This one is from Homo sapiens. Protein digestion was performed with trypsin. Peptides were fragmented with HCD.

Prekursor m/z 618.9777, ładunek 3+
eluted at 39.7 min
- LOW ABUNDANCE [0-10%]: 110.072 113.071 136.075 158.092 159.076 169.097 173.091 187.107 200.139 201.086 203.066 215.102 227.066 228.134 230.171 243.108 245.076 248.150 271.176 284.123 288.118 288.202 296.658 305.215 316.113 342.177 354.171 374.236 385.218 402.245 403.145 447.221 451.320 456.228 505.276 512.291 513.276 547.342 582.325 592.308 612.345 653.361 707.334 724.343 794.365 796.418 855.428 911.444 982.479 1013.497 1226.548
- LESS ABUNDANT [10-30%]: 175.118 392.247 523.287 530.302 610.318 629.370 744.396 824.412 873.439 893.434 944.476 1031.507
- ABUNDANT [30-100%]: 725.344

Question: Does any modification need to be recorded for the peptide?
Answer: Yes, this peptide has a TMTpro tag on the N-terminus.

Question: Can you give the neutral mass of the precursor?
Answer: Using (m/z − 1.00728) × 3, the mass is 1853.911 Da.

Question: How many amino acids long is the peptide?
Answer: 14 residues.

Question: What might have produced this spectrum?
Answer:
#1 [TMTpro]-SMSDVSAEDVQNLR	near certain

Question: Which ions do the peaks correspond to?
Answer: 158.092: y1-NH3, 159.076: internal SA, 169.097: internal VS-H2O, 173.091: internal AE-CO, 175.118: y1, 187.107: internal VS, 200.139: internal VQ-CO, 201.086: internal AE, 203.066: internal SD, 215.102: internal DV, 227.066: internal ED-H2O, 228.134: internal VQ, 243.108: internal QN, 245.076: internal ED, 271.176: y2-NH3, 288.118: internal SAE, 288.202: y2, 305.215: tag ion, 316.113: internal AED, 342.177: internal VQN, 385.218: y3-NH3, 392.247: b1, 402.245: y3, 403.145: internal SAED, 505.276: b2-H2O, 512.291: y4-H2O, 513.276: y4-NH3, 523.287: b2, 530.302: y4, 582.325: a3, 592.308: b3-H2O, 610.318: b3, 612.345: y5-NH3, 629.370: y5, 707.334: b4-H2O, 725.344: b4, 744.396: y6, 796.418: a5, 824.412: b5, 855.428: y7-H2O, 873.439: y7, 893.434: b6-H2O, 911.444: b6, 944.476: y8, 982.479: b7, 1013.497: y9-H2O, 1031.507: y9, 1226.548: b9

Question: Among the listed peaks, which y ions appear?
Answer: y1, y2, y3, y4, y5, y6, y7, y8 and y9.